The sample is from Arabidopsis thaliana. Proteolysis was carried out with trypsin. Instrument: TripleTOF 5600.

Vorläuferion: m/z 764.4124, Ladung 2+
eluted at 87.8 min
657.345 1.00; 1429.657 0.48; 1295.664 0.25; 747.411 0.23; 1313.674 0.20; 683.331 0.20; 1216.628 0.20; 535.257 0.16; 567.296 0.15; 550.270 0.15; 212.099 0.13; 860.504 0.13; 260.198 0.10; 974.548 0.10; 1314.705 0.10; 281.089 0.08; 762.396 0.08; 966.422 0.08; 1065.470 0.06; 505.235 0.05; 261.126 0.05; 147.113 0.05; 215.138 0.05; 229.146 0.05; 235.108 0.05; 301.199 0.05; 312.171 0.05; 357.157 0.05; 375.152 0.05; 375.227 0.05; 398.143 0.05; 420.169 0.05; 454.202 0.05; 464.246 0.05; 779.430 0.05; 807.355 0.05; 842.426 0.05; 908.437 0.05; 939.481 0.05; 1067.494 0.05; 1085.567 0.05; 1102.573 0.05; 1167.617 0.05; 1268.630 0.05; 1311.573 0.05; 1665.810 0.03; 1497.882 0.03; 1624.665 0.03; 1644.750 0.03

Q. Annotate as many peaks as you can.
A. 147.11 is y1 +K | 260.20 is y2 +I | 375.23 is y3 +D | 535.26 is y4 +C[+57.0215] | 747.41 is y6 +VL | 860.50 is y7 +I | 974.55 is y8 +N | 1102.57 is y9 +Q | 1216.63 is y10 +N | 1313.67 is y11 +P | 657.35 is y11++ | 215.14 is b2 +IT | 1268.63 is b11 | 1085.57 is y9-NH3 | 1295.66 is y11-H2O | 454.20 is internal-PNQN

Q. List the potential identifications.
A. {"ITPNQNIVLC[+57.0215]DIK": "99%"}

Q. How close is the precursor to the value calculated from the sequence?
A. Calculated m/z: 764.4136; error: -1.6 ppm.

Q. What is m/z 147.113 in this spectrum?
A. That's y1 at m/z 147.113, in other words the last residue (K), charge 1+.